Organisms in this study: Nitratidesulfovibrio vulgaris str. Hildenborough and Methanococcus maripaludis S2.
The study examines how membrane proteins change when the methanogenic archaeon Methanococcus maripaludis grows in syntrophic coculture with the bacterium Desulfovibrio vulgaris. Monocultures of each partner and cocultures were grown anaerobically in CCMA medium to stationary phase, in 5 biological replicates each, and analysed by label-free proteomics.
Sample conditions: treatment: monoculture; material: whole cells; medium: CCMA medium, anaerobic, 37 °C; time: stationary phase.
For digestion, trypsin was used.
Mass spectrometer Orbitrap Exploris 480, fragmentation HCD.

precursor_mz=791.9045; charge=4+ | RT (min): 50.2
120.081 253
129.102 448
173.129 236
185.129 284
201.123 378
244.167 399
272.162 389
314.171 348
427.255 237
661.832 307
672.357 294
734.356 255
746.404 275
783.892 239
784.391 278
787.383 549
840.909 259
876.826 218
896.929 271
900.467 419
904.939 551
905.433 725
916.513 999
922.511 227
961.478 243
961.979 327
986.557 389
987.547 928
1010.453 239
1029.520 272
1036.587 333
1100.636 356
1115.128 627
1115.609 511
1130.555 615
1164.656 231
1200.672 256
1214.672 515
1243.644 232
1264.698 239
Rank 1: RGM[Oxidation]DFGSSGVTEKVVNQLLTELDGLEEPK, probability 90%
Molecular formula: C135H222N36O49S
Mass error: +5.7 ppm
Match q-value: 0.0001
Protein match: CDC48 cell division cycle protein family member (MMP0176, Q6M0U2)
Residues: 616-644
Organism: Methanococcus maripaludis
Precursor neutral mass: 3163.589 Da
Order not fixed by the main ion series: R1-V10, T11-V14, G24-E27, P28-K29
Fragment ions:
120.081	immonium F
129.102	y1-H2O+
244.167	y2+
672.357	y6+
734.356	b14++
783.892	b15++
784.391	b15++ isotope
787.383	y7+
840.909	b16++
900.467	y8+
904.939	b17++
905.433	b17++ isotope
961.478	b18++
961.979	b18++ isotope
1010.453	b10+
1029.520	y9+
1130.555	y10+
1243.644	y11+